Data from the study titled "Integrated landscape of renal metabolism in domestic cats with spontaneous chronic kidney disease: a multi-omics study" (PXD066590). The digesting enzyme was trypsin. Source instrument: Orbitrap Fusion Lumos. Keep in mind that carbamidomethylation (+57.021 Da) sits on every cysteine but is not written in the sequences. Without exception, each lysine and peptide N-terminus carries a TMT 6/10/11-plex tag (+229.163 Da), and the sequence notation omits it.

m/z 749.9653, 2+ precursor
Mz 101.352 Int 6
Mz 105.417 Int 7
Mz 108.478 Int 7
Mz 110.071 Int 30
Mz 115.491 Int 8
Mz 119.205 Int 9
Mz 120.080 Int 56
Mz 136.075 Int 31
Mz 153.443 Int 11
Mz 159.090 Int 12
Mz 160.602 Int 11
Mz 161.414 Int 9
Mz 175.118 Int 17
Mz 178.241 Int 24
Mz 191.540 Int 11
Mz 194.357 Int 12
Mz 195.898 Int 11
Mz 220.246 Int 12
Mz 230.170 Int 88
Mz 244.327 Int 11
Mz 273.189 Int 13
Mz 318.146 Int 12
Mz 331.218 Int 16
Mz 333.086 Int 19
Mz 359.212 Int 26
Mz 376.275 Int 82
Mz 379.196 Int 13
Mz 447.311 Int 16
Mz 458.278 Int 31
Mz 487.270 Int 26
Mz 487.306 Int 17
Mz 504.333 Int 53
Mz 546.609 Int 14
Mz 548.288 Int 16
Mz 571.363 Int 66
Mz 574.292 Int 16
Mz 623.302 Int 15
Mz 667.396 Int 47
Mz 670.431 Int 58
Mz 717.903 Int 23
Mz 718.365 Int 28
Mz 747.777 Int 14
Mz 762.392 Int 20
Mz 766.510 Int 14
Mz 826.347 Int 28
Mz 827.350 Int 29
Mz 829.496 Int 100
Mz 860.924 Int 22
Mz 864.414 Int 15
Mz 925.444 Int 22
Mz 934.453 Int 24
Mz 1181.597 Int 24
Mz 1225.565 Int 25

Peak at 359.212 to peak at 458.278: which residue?
Gap of 99.066 observed, consistent with residue mass 99.068 for valine (V).

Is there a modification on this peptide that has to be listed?
No, none to report.

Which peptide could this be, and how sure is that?
- EVLVPEVGAK, confident

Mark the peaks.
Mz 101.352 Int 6 [none]
Mz 105.417 Int 7 [none]
Mz 108.478 Int 7 [none]
Mz 110.071 Int 30 [none]
Mz 115.491 Int 8 [none]
Mz 119.205 Int 9 [none]
Mz 120.080 Int 56 [none]
Mz 136.075 Int 31 [none]
Mz 153.443 Int 11 [none]
Mz 159.090 Int 12 [none]
Mz 160.602 Int 11 [none]
Mz 161.414 Int 9 [none]
Mz 175.118 Int 17 [none]
Mz 178.241 Int 24 [none]
Mz 191.540 Int 11 [none]
Mz 194.357 Int 12 [none]
Mz 195.898 Int 11 [none]
Mz 220.246 Int 12 [none]
Mz 230.170 Int 88 [tag ion]
Mz 244.327 Int 11 [none]
Mz 273.189 Int 13 [none]
Mz 318.146 Int 12 [none]
Mz 331.218 Int 16 [a1]
Mz 333.086 Int 19 [none]
Mz 359.212 Int 26 [b1]
Mz 376.275 Int 82 [y1]
Mz 379.196 Int 13 [none]
Mz 447.311 Int 16 [y2]
Mz 458.278 Int 31 [b2]
Mz 487.270 Int 26 [none]
Mz 487.306 Int 17 [y3-NH3]
Mz 504.333 Int 53 [y3]
Mz 546.609 Int 14 [none]
Mz 548.288 Int 16 [none]
Mz 571.363 Int 66 [b3]
Mz 574.292 Int 16 [none]
Mz 623.302 Int 15 [none]
Mz 667.396 Int 47 [none]
Mz 670.431 Int 58 [b4]
Mz 717.903 Int 23 [none]
Mz 718.365 Int 28 [none]
Mz 747.777 Int 14 [none]
Mz 762.392 Int 20 [none]
Mz 766.510 Int 14 [none]
Mz 826.347 Int 28 [none]
Mz 827.350 Int 29 [none]
Mz 829.496 Int 100 [y6]
Mz 860.924 Int 22 [none]
Mz 864.414 Int 15 [none]
Mz 925.444 Int 22 [none]
Mz 934.453 Int 24 [none]
Mz 1181.597 Int 24 [none]
Mz 1225.565 Int 25 [none]

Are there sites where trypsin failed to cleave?
No missed cleavages.

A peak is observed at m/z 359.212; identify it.
It is b1 at m/z 359.212: the first residue (E), charge 1+.